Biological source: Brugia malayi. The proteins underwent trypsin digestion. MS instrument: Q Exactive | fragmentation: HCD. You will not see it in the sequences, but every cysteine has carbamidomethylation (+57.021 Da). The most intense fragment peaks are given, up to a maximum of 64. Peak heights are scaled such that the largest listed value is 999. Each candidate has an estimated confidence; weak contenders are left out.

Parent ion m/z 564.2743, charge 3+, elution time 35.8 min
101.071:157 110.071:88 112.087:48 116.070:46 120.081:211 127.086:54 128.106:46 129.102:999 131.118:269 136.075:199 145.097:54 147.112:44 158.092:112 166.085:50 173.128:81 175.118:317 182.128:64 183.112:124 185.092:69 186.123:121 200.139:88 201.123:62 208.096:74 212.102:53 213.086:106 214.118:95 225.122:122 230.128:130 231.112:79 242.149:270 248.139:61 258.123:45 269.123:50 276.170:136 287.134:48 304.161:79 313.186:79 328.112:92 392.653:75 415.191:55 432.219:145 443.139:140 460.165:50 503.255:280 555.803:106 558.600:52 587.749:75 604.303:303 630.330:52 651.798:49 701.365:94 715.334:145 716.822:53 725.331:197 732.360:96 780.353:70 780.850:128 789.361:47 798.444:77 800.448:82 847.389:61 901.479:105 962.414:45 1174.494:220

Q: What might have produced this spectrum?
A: IQFKPDDDQTAQER
Conf.: high, 99%

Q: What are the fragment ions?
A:
| m/z | ion |
|---|---|
| 175.12 | y1 |
| 604.30 | y5 |
| 503.26 | y4 |
| 242.15 | b2 |
| 1174.49 | y10 |
| 120.08 | F immonium |
| 725.33 | y12^2 |
| 101.07 | Q immonium |
| 715.33 | y6-NH3 |
| 432.22 | y3 |
| 443.14 | internal PDDD |
| 276.17 | internal FK |
| 780.85 | y13-NH3^2 |
| 225.12 | b2-NH3 |
| 158.09 | y1-NH3 |
| 213.09 | internal PD |
| 732.36 | y6 |
| 328.11 | internal PDD |
| 304.16 | y2 |
| 587.75 | y10^2 |
| 780.35 | y13-H2O^2 |
| 185.09 | internal PD-CO |
| 847.39 | y7 |
| 415.19 | y3-NH3 |
| 716.82 | y12-NH3^2 |
| 558.60 | parent-NH3^3 |
| 460.17 | internal DDQT |
| 651.80 | y11^2 |
| 287.13 | y2-NH3 |
| 112.09 | R-NH3 immonium |
| 789.36 | y13^2 |
| 962.41 | y8 |

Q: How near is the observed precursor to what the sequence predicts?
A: Error in ppm: +3.1 (calculated m/z 564.2726).